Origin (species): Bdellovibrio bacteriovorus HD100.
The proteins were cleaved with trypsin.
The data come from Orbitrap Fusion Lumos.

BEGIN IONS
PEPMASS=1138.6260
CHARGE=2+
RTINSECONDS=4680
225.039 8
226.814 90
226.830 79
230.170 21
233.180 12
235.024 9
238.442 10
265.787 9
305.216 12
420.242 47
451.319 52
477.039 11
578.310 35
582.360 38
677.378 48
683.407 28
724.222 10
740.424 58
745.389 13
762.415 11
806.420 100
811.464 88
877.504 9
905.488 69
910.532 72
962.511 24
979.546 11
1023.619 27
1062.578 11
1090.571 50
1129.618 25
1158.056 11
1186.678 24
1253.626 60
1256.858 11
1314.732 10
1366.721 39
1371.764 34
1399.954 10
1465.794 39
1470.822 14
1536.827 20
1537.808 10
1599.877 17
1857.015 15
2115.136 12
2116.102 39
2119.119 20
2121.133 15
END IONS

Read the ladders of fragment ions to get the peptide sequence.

Taking the precursor at m/z 1138.6260 with its charge of 2+, we get a neutral mass of 2275.237 Da.

y-ion series, C-terminus onward, starting at 19.018 (water plus a proton):
y1 451.319: +432.301 = K(+304.21)
y2 582.360: +131.041 = M
y3 683.407: +101.047 = T
y4 740.424: +57.017 = G
y5 811.464: +71.040 = A
y6 910.532: +99.068 = V
y7 1023.619: +113.087 = L/I
y8 1186.678: +163.059 = Y
y9 1314.732: +128.054 = Q
y10 1371.764: +57.032 = G
y11 1470.822: +99.058 = V
y12 1599.877: +129.055 = E
y(n) 1857.015: +257.138 = a gap consistent with R + T
Remaining mass between the last y ion and MH+: 419.23 = D with the terminal +304.21

b ladder as read from the N-terminus, with a proton (1.007) as the base:
b1 420.242: +419.235 = D with the terminal +304.21
b3 578.310: +158.068 = a gap consistent with A + S, or G + T
b4 677.378: +99.068 = V
b5 806.420: +129.042 = E
b6 905.488: +99.068 = V
b7 962.511: +57.023 = G
b8 1090.571: +128.060 = Q
b9 1253.626: +163.055 = Y
b10 1366.721: +113.095 = L/I
b11 1465.794: +99.073 = V
b12 1536.827: +71.033 = A

These steps get as far as (+304.21)-D[gap 158.068]VEVGQYLVAGTMK(+304.21), leaving the gaps open. Any L could be I.

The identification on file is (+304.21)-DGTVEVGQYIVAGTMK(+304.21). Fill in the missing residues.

GT accounts for the 158.068 gap (calc. 158.069).
Whole peptide: calculated 2275.238 Da, measured 2275.237.

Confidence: 0.99
Fragment matches:
451.319 → y1
582.360 → y2
683.407 → y3
740.424 → y4
811.464 → y5
910.532 → y6
1023.619 → y7
1186.678 → y8
1314.732 → y9
1371.764 → y10
1470.822 → y11
1599.877 → y12
1857.015 → y15
420.242 → b1
578.310 → b3
677.378 → b4
806.420 → b5
905.488 → b6
962.511 → b7
1090.571 → b8
1253.626 → b9
1366.721 → b10
1465.794 → b11
1536.827 → b12
1062.578 → a8
1129.618 → parent-H2O²⁺
305.216 → tag ion